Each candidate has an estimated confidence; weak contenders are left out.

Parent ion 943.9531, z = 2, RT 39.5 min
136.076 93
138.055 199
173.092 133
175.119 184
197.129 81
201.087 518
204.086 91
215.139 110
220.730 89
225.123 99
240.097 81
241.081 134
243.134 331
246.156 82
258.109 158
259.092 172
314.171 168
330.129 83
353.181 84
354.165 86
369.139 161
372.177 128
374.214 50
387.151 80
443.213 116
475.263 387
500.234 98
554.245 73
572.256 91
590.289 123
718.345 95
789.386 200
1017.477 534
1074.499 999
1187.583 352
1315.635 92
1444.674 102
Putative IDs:
  AELEEQLGPMAQDTQAR (99%)
Modified residues: none
Monoisotopic mass: 1885.8840 Da
Precursor error: +4.1 ppm
Explained intensity: 89%
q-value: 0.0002
Taxon: Equus caballus
Neutral mass: 1885.892 Da
Peaks accounted for:
a2+ 173.09
y1+ 175.12
b2+ 201.09
internal EL-CO 215.14
internal EL-H2O 225.12
internal EQ-H2O 240.10
internal EE-H2O 241.08
internal EL 243.13
y2+ 246.16
internal EQ 258.11
internal EE 259.09
b3+ 314.17
internal ELE-H2O 354.17
internal EEQ-H2O 369.14
internal ELE 372.18
y3+ 374.21
internal EEQ 387.15
b4+ 443.21
y4+ 475.26
y9-H2O++ 500.23
b5-H2O+ 554.25
b5+ 572.26
y5+ 590.29
y6+ 718.35
y7+ 789.39
y9+ 1017.48
y10+ 1074.50
y11+ 1187.58
y12+ 1315.64
y13+ 1444.67

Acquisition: organism=Equus caballus. Sample conditions: material: synovial fluid; health: osteoarthritis; extract: ProteoMiner low-abundance protein enrichment, on-bead tryptic digest. Protein digestion was performed with trypsin. The experiment used Q Exactive as its mass spectrometer.